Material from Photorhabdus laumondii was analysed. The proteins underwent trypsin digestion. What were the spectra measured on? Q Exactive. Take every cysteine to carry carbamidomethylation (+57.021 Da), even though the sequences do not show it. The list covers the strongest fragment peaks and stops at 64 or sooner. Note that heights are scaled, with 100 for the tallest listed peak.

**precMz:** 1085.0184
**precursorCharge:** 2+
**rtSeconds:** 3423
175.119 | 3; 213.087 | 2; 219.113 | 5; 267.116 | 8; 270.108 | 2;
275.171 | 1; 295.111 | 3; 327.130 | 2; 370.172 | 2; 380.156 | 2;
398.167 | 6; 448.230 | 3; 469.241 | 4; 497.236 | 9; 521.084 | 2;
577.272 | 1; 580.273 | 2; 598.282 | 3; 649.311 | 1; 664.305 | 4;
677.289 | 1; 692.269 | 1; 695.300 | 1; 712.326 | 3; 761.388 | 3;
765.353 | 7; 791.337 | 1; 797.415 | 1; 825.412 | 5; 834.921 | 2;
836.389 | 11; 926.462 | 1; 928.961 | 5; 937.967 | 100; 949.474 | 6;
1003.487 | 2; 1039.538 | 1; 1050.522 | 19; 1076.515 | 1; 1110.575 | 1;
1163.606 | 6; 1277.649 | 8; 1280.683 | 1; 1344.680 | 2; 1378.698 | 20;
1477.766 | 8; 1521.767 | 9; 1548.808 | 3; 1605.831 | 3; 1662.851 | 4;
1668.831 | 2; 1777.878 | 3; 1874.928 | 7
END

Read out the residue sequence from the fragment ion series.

With m/z 1085.0184 and charge 2+, the precursor has a neutral mass of 2168.022 Da.

In the y series, reading runs from the C-terminus and begins at water plus a proton (19.018):
y1 175.119: +156.101 = R
y3 448.230: +273.111 = a gap, perhaps C(+57.02) + L/I, or S + W
y4 577.272: +129.042 = E
y5 664.305: +87.033 = S
y6 765.353: +101.048 = T
y7 836.389: +71.036 = A
y8 949.474: +113.085 = L/I
y9 1050.522: +101.048 = T
y10 1163.606: +113.084 = L/I
y11 1277.649: +114.043 = N
y12 1378.698: +101.049 = T
y13 1477.766: +99.068 = V
y14 1548.808: +71.042 = A
y15 1605.831: +57.023 = G
y16 1662.851: +57.020 = G
y17 1777.878: +115.027 = maybe D
y18 1874.928: +97.050 = P
Step from the final y ion to the whole peptide (MH+): 294.10 = a gap, perhaps F + M(+15.99), or M + Y

Starting from a proton (1.007), the b series reads from the N-terminus:
b2 295.111: +294.104 = a gap, perhaps F + M(+15.99), or M + Y
b(n) 692.269: +397.158 = a gap that this step does not resolve
b(n) 791.337: +99.068 = V

Combined: [294.104]P[115.027]GGAVTNLTLATSE[273.111]R. These steps give only the mass of each gap. L is written for L/I.

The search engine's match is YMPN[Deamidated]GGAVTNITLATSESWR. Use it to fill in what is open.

- YM: calculated 294.104, observed 294.104
- N[Deamidated]: calculated 115.027, observed 115.027
- SW: calculated 273.111, observed 273.111
The peptide's calculated mass is 2168.021 Da.

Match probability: 0.98
Peak assignments: 175.119 -> y1+ | 213.087 -> int. PN[Deamidated] | 267.116 -> a2+ | 270.108 -> int. PN[Deamidated]G | 295.111 -> b2+ | 327.130 -> int. PN[Deamidated]GG | 398.167 -> int. PN[Deamidated]GGA | 448.230 -> y3+ | 497.236 -> int. PN[Deamidated]GGAV | 577.272 -> y4+ | 664.305 -> y5+ | 692.269 -> b7+ | 765.353 -> y6+ | 791.337 -> b8+ | 836.389 -> y7+ | 928.961 -> y18-H2O++ | 937.967 -> y18++ | 949.474 -> y8+ | 1003.487 -> y19++ | 1050.522 -> y9+ | 1076.515 -> prec-NH3++ | 1163.606 -> y10+ | 1277.649 -> y11+ | 1378.698 -> y12+ | 1477.766 -> y13+ | 1548.808 -> y14+ | 1605.831 -> y15+ | 1662.851 -> y16+ | 1777.878 -> y17+ | 1874.928 -> y18+